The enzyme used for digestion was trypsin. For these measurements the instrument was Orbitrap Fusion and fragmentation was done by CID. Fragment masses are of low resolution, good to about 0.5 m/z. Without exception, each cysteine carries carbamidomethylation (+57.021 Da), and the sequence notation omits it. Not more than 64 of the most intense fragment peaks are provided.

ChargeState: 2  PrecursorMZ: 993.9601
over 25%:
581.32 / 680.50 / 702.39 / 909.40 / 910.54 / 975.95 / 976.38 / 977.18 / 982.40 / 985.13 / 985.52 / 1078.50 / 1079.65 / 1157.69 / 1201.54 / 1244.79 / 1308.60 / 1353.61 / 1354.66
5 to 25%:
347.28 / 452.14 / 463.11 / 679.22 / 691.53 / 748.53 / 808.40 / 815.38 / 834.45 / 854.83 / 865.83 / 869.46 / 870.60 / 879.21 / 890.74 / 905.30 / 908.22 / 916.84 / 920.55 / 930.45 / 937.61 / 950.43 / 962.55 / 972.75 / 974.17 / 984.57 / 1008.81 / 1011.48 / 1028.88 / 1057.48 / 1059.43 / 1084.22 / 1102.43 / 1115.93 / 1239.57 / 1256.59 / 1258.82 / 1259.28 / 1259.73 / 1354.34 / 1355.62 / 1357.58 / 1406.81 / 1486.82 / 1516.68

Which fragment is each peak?
| m/z | ion |
|---|---|
| 452.14 | y3 |
| 581.32 | y4 |
| 680.50 | y5 |
| 808.40 | y6 |
| 909.40 | y7 |
| 1239.57 | y10 |
| 1353.61 | y11 |
| 1516.68 | y12 |
| 815.38 | y13++ |
| 748.53 | b6 |
| 908.22 | b7 |
| 1078.50 | b9 |
| 1406.81 | b12 |
| 962.55 | b8-NH3 |
| 985.13 | precursor-H2O++ |
| 910.54 | y7 iso1 |

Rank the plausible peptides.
{"ELDLYNCAVTQVENYR": "very strong"}

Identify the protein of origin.
Dynein assembly factor 1, axonemal homolog (AB1Y20_003176, A0AB34JD29), residues 210 to 225.